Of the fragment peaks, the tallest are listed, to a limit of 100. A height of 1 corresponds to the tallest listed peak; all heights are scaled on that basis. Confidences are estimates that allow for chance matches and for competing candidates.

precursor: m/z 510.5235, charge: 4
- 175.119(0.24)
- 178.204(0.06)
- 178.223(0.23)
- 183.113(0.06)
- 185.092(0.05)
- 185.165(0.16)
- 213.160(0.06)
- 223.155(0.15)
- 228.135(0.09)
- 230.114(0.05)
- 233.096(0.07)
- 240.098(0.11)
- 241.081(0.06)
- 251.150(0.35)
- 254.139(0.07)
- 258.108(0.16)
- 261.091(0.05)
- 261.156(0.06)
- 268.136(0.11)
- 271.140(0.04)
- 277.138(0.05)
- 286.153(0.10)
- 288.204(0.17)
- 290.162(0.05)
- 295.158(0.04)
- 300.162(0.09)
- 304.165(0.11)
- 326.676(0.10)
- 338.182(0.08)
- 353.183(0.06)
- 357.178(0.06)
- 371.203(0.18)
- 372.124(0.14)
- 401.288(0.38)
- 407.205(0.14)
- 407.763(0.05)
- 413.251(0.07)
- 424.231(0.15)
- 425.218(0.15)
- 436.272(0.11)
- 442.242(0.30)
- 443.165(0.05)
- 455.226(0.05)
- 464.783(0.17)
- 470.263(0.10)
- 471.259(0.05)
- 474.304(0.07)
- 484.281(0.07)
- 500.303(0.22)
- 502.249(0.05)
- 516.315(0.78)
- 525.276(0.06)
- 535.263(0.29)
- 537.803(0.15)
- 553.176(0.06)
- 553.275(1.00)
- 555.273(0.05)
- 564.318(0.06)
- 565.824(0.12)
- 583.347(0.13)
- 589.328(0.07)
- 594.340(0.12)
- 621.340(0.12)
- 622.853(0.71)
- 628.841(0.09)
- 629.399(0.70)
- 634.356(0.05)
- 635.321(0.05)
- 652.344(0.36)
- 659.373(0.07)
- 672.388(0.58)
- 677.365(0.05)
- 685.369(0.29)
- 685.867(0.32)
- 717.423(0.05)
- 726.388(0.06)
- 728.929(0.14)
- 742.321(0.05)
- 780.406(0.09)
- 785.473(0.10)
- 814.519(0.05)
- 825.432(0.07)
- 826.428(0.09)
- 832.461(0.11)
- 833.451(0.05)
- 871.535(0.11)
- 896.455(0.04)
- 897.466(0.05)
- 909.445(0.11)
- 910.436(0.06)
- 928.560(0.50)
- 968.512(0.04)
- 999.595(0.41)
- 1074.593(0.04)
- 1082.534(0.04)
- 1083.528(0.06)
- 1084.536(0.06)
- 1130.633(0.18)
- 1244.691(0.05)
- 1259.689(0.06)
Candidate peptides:
#1 HLSSQVQEMAGK[+114.0429]IDLLR (99%)
Molecular formula: C86H147N27O28S
Calculated monoisotopic mass: 2038.0630 Da
Explained intensity: 61%
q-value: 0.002
From protein: E3 ubiquitin-protein ligase RNF213 (RNF213, Q63HN8)
Location: 1212-1228
Order not shown by the fragments: H1-L2
Interpreted peaks: 175.12 y1, 223.16 a2, 228.14 int QV, 230.11 int QE-CO, 233.10 int EM-CO, 240.10 int QE-H2O, 251.15 b2, 258.11 int QE, 261.09 int EM, 268.14 b5-H2O 2+, 277.14 b5 2+, 288.20 y2, 326.68 b6 2+, 338.18 b3, 357.18 int VQE, 371.20 int AGK[+114.0429], 401.29 y3, 407.21 b4-H2O, 413.25 int GK[+114.0429]I, 425.22 b4, 436.27 y6 2+, 455.23 b8 2+, 464.78 y7 2+, 471.26 int K[+114.0429]ID, 500.30 y8 2+, 502.25 int MAGK[+114.0429], 516.32 y4, 525.28 a5, 535.26 b5-H2O, 553.28 b5, 565.82 y9 2+, 621.34 y10-H2O 2+, 629.40 y5, 635.32 b6-NH3, 652.34 b6, 685.37 y11-H2O 2+, 685.87 y11-NH3 2+, 780.41 b7, 871.54 y6, 909.45 b8, 928.56 y7, 999.60 y8, 1130.63 y9, 1259.69 y10

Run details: The material is from Homo sapiens. Sample details: strain: HEK293T; material: cells; genotype: mysterin wild type overexpression; extract: K-ε-GG ubiquitin remnant peptide enrichment. Peptides were generated by digestion with trypsin. Acquisition: HCD on Orbitrap Fusion Lumos.